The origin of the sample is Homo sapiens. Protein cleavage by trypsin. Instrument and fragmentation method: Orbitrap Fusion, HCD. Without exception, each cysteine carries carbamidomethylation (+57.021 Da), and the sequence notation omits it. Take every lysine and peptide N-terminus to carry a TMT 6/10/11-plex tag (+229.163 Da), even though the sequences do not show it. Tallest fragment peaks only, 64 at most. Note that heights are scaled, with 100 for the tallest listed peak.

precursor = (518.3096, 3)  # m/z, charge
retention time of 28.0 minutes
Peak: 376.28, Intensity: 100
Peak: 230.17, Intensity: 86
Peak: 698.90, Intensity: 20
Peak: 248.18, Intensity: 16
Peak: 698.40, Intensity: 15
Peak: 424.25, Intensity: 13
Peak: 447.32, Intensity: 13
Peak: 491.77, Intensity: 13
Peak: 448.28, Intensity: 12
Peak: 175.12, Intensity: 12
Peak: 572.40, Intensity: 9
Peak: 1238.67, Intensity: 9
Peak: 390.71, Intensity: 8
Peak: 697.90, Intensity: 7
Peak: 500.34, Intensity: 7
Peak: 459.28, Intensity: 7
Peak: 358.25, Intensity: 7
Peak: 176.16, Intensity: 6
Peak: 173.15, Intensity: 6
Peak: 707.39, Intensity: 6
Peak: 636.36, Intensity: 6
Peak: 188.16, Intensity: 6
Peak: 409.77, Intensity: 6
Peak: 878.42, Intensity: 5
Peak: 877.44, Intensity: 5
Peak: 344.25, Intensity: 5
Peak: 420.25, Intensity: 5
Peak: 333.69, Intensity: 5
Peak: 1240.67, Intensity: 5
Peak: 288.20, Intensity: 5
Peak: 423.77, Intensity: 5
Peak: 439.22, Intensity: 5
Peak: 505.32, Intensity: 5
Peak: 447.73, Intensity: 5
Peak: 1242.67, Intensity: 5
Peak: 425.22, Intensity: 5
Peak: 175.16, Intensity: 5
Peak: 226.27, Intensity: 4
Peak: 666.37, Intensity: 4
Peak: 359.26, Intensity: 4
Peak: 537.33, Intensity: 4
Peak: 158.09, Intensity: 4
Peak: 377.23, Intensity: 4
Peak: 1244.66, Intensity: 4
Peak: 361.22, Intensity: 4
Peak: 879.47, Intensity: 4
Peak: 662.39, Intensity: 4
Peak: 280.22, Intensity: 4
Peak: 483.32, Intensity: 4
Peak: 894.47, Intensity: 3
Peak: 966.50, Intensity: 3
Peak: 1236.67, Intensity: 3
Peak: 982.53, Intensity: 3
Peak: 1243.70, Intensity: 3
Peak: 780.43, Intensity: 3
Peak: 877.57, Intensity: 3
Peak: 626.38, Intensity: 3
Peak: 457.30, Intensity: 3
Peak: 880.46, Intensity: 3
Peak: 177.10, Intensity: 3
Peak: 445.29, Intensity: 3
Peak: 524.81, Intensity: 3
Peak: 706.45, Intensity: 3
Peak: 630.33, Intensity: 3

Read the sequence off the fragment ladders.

For precursor m/z 518.3096 and charge 3+: neutral mass 1551.907 Da.

y-ion series, C-terminus onward, starting at 19.018 (water plus a proton):
y1 376.28: +357.26 = K(+229.16)
y2 505.32: +129.04 = E
y3 636.36: +131.04 = M
y4 707.39: +71.03 = A
y6 966.50: +259.11 = possibly C(+57.02) + V, or M + Q (order not shown)
The last y ion falls 586.41 short of MH+, which corresponds to K(+229.16) with the terminal +229.16

Partial sequence: K<gap 259.11>AMEK.

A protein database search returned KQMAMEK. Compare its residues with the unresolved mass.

- QM: calculated 259.099, observed 259.11
The whole peptide comes to 1551.909 Da, against 1551.907 measured.

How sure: very high
Marked peaks: 230.17 -> intact tag | 358.25 -> b2(2+) | 359.26 -> y1-NH3 | 376.28 -> y1 | 423.77 -> b3(2+) | 459.28 -> b4(2+) | 505.32 -> y2 | 524.81 -> b5(2+) | 636.36 -> y3 | 707.39 -> y4 | 966.50 -> y6